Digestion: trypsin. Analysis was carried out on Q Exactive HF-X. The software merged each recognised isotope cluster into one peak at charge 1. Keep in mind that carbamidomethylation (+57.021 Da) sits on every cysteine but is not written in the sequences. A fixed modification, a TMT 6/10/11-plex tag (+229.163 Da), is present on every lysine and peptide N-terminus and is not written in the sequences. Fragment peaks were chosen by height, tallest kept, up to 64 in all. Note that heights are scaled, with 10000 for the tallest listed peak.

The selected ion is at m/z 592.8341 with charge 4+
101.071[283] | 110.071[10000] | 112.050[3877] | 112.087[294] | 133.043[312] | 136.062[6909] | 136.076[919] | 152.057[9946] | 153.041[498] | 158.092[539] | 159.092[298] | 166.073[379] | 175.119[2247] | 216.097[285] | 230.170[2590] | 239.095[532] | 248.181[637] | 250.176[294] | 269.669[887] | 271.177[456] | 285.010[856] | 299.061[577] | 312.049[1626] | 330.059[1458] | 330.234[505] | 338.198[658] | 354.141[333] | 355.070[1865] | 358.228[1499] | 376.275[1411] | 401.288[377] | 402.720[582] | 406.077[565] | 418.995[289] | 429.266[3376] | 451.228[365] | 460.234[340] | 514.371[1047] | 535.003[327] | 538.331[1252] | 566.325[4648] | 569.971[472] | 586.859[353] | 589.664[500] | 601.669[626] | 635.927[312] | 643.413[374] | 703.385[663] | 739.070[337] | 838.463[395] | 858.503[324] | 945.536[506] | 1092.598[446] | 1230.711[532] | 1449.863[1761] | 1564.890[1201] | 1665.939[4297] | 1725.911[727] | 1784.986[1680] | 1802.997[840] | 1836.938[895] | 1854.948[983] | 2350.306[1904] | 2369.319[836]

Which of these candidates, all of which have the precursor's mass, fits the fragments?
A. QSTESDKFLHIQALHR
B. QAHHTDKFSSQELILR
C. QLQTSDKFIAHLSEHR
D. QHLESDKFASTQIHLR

QAHHTDKFSSQELILR, choice B. Match counts for b and y ions: 2 for A, 20 for B, 2 for C and 2 for D.

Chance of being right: 99%
Ion assignments: immonium H at 110.071, b_3 at 566.325, y_12 at 1665.939, b_2 at 429.266, whole tag at 230.170, y_1 at 175.119, y_10 at 1449.863, y_13-H2O at 1784.986, b_1 at 358.228, a_3 at 538.331, y_11 at 1564.890, y_4 at 514.371, b_12 at 1854.948, b_12-H2O at 1836.938, y_13 at 1802.997, b_11 at 1725.911, b_4 at 703.385, y_13³⁺ at 601.669, b_5²⁺ at 402.720, y_1-NH3 at 158.092, y_8 at 945.536, a_1 at 330.234, y_2-NH3 at 271.177, y_9 at 1092.598, y_3 at 401.288, y_5 at 643.413, b_6-H2O²⁺ at 451.228, b_6²⁺ at 460.234, internal-HTD at 354.141, y_7 at 858.503, immonium R-NH3 at 112.087, internal-SQ at 216.097, immonium Q at 101.071